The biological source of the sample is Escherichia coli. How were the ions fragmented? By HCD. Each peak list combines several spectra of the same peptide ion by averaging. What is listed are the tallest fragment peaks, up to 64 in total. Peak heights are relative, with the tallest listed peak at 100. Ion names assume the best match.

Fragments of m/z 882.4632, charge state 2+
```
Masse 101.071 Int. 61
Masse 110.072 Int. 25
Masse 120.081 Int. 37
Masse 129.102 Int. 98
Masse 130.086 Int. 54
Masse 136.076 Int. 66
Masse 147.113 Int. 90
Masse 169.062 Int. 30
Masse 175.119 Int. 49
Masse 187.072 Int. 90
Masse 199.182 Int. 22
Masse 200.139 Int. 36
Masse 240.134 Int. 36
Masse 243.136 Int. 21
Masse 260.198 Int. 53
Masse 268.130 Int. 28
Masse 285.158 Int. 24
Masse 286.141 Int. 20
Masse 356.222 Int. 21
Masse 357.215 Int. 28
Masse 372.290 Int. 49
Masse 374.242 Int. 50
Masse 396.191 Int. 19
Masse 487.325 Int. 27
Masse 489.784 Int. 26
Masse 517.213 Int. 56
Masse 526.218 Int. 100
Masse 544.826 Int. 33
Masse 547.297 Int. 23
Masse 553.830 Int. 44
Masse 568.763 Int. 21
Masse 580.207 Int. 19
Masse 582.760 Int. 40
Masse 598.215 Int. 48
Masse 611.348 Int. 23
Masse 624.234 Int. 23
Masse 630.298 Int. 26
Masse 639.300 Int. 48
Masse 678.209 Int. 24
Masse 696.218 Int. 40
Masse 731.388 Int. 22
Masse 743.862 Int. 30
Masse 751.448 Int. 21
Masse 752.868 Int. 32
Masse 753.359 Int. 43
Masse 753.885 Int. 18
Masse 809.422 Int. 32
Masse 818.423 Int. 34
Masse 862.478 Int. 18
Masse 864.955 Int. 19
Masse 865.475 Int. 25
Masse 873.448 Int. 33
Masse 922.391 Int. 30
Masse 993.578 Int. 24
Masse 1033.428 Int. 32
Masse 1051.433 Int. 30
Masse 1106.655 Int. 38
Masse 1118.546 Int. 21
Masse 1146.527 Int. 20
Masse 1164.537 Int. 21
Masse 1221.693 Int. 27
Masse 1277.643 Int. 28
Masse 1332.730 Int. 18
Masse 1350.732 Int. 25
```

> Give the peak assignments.
immonium Q (101.07); y1-H2O (129.10); y1-NH3 (130.09); y1 (147.11); b2-H2O (169.06); b2 (187.07); y2 (260.20); b3-H2O (268.13); int GVQ (285.16); b3 (286.14); y3-NH3 (357.22); y3 (374.24); b4-H2O (396.19); y4 (487.33); b5-NH3 (526.22); y9-H2O^2 (544.83); y9^2 (553.83); y10^2 (611.35); y12-NH3^2 (731.39); y7-H2O (862.48); y8 (993.58); b9-H2O (1033.43); b9 (1051.43); y9 (1106.66); y10 (1221.69); y11-H2O (1332.73); y11 (1350.73)

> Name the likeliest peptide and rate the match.
EGVQEDILEILLNLK + a potassium ion in place of a proton (+37.956 Da) (site open) - 99%

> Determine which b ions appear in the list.
b2, b3 and b9.

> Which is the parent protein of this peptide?
DNA-directed RNA polymerase subunit alpha (rpoA, P0A7Z4), residues 72 to 86.